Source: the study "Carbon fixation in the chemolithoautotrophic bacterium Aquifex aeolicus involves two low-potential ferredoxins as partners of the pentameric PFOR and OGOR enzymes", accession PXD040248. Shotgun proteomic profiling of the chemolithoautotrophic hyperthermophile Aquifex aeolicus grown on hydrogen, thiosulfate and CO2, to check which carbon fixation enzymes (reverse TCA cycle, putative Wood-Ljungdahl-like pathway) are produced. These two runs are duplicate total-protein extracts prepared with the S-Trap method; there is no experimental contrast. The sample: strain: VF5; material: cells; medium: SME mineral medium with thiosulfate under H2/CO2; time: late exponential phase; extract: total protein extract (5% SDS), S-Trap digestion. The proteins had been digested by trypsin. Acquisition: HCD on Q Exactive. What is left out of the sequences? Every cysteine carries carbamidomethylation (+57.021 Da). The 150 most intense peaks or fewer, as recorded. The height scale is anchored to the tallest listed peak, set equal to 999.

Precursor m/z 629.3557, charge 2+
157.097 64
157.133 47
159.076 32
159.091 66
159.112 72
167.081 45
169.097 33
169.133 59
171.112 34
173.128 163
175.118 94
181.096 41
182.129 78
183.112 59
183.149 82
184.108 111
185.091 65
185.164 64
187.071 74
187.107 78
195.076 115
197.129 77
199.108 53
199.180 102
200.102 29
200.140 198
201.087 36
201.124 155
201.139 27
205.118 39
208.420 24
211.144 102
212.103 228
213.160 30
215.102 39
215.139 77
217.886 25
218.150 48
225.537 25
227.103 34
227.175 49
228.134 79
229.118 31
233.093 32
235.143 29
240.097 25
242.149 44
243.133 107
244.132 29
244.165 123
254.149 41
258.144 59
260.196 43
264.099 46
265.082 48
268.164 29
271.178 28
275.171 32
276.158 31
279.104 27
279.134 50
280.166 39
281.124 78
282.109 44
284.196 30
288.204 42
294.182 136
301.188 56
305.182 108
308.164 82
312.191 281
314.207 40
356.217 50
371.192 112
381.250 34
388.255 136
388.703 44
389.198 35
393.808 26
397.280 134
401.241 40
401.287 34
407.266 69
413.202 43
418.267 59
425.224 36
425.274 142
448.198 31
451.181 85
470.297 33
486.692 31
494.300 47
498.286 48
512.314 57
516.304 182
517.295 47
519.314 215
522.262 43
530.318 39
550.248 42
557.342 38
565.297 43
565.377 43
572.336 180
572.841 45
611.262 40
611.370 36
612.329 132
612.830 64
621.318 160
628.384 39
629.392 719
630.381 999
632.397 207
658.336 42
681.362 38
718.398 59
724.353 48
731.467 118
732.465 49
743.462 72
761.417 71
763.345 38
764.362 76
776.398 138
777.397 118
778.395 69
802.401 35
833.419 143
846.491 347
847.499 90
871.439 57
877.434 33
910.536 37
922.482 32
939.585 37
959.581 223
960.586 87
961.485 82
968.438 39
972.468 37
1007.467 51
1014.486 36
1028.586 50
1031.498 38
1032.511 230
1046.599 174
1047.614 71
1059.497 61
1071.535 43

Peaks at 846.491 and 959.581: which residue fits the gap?
The gap comes to 113.090. The residue that fits is leucine or isoleucine (L/I), residue mass 113.084.

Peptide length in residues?
12 residues in total.

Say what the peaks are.
218.150	y2 +AK
305.182	y3 +S
418.267	y4 +L
519.314	y5 +T
632.397	y6 +I
731.467	y7 +V
846.491	y8 +D
959.581	y9 +L
572.336	y11++ +PS
212.103	b2 +NP
200.140	y2-H2O
201.124	y2-NH3
401.241	y4-NH3
195.076	b2-NH3
281.124	b3-H2O
282.109	b3-NH3
184.108	a2
314.207	VIT internal
413.202	PSLD internal
572.841	y11++ isotope
732.465	y7 isotope
847.499	y8 isotope
960.586	y9 isotope

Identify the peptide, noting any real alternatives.
NPSLDVITLSAK
Est. probability: 0.99